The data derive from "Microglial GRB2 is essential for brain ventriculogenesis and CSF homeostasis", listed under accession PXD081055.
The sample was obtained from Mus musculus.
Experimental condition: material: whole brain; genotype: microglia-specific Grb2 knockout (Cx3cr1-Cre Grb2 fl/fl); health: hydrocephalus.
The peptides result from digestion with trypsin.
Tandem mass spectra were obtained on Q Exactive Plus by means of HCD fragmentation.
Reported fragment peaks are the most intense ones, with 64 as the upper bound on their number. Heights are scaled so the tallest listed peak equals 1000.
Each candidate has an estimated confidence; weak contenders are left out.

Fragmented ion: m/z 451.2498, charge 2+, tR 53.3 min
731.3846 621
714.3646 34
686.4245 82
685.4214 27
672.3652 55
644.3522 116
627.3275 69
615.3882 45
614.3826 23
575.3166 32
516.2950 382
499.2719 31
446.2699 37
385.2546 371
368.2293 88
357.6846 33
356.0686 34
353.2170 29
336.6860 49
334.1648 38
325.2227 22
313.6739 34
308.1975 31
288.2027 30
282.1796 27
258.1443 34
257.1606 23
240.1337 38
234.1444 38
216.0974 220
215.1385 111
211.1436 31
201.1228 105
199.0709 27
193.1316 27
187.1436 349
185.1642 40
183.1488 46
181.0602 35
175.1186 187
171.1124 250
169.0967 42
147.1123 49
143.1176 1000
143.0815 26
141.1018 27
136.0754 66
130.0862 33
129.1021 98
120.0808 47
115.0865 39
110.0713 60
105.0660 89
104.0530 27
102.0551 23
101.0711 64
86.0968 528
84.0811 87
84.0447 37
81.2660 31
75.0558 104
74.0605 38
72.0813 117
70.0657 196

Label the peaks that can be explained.
143.1176 (a2), 731.3846 (y6), 86.0968 (imm(L/I)), 516.2950 (y4), 385.2546 (y3), 171.1124 (b2), 216.0974 (int. SQ), 70.0657 (imm(P)), 175.1186 (y1), 644.3522 (y5), 201.1228 (int. IS), 368.2293 (y3-NH3), 627.3275 (y5-NH3), 101.0711 (imm(Q)), 183.1488 (int. PL-CO), 240.1337 (b3-H2O), 84.0447 (imm(Q-NH3)), 714.3646 (y6-NH3), 258.1443 (b3), 357.6846 (y6-NH3++), 211.1436 (int. PL), 499.2719 (y4-NH3), 288.2027 (y2), 104.0530 (imm(M))

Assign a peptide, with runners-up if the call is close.
GISQMPLR
How sure: very strong